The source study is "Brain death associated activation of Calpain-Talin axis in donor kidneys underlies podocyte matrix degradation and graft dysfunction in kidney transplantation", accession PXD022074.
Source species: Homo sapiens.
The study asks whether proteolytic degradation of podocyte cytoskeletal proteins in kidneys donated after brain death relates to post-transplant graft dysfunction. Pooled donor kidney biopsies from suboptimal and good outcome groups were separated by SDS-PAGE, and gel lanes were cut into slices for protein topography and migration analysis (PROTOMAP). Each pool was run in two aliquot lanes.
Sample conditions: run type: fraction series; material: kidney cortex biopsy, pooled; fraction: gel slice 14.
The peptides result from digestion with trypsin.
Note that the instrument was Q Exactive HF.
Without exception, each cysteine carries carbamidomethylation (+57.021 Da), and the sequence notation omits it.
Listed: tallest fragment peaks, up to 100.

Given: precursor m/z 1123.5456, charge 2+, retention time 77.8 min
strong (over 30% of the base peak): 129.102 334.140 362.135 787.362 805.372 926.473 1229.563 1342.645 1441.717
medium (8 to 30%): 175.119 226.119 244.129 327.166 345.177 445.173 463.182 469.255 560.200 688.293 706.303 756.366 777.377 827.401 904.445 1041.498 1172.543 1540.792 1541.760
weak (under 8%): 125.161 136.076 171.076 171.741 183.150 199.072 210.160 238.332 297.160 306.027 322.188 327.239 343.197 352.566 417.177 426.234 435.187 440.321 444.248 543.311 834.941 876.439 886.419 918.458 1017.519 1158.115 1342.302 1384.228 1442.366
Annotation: 175.119 is y1 | 322.188 is y2 | 1229.563 is y11 | 1342.645 is y12 | 1441.717 is y13 | 805.372 is b8 | 904.445 is b9 | 1017.519 is b10 | 787.362 is b8-H2O | 777.377 is a8 | 136.076 is imm. Y
Rank 1: LEGGVAYN(deam)VIPATMSASFDFR
Reliability: 0.60
Neutral mass: 2245.077 Da